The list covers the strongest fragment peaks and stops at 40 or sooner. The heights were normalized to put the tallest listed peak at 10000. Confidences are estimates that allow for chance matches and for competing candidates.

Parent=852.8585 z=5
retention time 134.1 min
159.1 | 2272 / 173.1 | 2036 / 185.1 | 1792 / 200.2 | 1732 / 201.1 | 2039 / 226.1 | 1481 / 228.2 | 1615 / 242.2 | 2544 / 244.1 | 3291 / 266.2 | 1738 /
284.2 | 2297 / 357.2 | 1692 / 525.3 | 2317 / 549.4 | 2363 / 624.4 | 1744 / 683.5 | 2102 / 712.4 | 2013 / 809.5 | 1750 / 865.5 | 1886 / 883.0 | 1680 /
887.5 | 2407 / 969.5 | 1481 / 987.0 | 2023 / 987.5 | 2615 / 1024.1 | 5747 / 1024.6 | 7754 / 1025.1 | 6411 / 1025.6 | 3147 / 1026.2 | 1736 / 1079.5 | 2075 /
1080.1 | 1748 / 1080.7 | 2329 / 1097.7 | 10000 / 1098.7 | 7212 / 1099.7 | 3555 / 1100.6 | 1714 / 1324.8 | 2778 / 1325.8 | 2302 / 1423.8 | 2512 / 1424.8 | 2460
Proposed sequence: VTGWGNLRETWTTNINEIQPSVLQVVNLPIVERPVC(cam)K, probability 90%
Theoretical neutral mass: 4259.2525 Da
Error: +0.8 ppm
Matched intensity: 48%
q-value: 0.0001
Protein match: Prothrombin (F2, P19221)
Location: 498-534
Neutral mass: 4259.256 Da
Peak labels: 887.5 = y7, 1097.7 = y9, 549.4 = y9++, 1324.8 = y11, 1423.8 = y12, 712.4 = y12++, 1024.1 = y18++, 683.5 = y18+++, 201.1 = b2, 865.5 = b15++, 987.0 = b17++, 1080.7 = y9-NH3, 173.1 = a2, 159.1 = imm W, 1098.7 = y9 iso1, 1325.8 = y11 iso1, 1424.8 = y12 iso1

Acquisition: The sample was obtained from Mus musculus. The peptides result from digestion with trypsin. The fragment scans are low resolution (about ±0.5 m/z).